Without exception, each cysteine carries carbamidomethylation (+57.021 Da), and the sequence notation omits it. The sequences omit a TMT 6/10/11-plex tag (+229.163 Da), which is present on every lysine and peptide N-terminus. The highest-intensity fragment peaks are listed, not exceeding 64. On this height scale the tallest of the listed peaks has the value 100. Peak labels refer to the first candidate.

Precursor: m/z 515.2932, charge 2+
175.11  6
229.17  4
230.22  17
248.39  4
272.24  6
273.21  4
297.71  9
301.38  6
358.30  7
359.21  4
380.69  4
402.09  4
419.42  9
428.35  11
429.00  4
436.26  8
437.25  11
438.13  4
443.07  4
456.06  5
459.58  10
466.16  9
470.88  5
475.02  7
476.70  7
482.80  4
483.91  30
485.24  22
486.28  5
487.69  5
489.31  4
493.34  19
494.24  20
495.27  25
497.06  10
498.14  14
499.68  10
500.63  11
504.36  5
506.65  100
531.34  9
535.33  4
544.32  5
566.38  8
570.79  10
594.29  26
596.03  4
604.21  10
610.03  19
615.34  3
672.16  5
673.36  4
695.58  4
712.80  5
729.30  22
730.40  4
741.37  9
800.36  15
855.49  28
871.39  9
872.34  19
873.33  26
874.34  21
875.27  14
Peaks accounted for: 175.11 is y1, 436.26 is y3, 535.33 is y4, 729.30 is y6, 358.30 is b2, 495.27 is b3, 594.29 is b4, 741.37 is b5, 855.49 is b6, 428.35 is b6²⁺, 506.65 is parent-H2O²⁺, 730.40 is y6+i
Best candidate: AGHVFNR
Confidence in the match: almost certain
Modifications: only the fixed ones; Formula: C43[13C]4H73N14[15N]O11; Bond coverage: 6 of 6; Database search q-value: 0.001; Protein match: Cysteine desulfurase (PAPYR_6160, A0ABQ8UIG4); Protein positions: 374-380; Measured neutral mass: 1028.572 Da

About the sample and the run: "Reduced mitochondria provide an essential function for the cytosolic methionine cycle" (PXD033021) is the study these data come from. Taxonomy: Paratrimastix pyriformis. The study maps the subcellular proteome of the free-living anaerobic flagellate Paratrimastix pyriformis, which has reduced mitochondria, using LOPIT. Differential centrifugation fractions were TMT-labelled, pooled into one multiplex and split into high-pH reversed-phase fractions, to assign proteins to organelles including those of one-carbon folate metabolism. Sample conditions: material: cells; tmt channels: differential centrifugation subcellular fractions (LOPIT). The proteins underwent trypsin digestion. Run on Orbitrap Fusion, fragmented with CID. Expect fragment mass errors of up to 0.5 m/z.